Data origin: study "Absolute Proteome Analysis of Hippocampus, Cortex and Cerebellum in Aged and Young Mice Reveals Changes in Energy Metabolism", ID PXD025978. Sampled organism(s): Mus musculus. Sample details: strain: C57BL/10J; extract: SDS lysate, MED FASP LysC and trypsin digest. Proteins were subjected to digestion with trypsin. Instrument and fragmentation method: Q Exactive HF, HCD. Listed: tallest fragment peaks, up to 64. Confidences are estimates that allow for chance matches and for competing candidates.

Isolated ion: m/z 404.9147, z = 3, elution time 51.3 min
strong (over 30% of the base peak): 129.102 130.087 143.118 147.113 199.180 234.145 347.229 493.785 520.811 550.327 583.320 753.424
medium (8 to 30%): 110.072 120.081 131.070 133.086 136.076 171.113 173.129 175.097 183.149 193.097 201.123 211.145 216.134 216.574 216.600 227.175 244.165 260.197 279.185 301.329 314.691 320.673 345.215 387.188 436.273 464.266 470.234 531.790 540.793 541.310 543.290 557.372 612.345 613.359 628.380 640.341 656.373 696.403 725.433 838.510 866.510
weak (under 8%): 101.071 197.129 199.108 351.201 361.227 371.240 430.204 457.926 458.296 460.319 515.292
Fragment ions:
- 147.113: y1+
- 234.145: y2+
- 347.229: y3+
- 460.319: y4+
- 557.372: y5+
- 279.185: y5++
- 436.273: y8++
- 493.785: y9++
- 550.327: y10++
- 227.175: b2+
- 656.373: b6+
- 753.424: b7+
- 866.510: b8+
- 129.102: y1-H2O+
- 130.087: y1-NH3+
- 216.134: y2-H2O+
- 199.180: a2+
- 628.380: a6+
- 725.433: a7+
- 838.510: a8+
- 430.204: DRSA internal
Best candidate: LLDRSAPILSK - 99%
Elemental formula: C54H97N15O16 | Organism: Mus musculus | Observed mass: 1211.722 Da | Peptide ends: one end was not made by the enzyme | Residues whose order the peaks leave open: R4-A6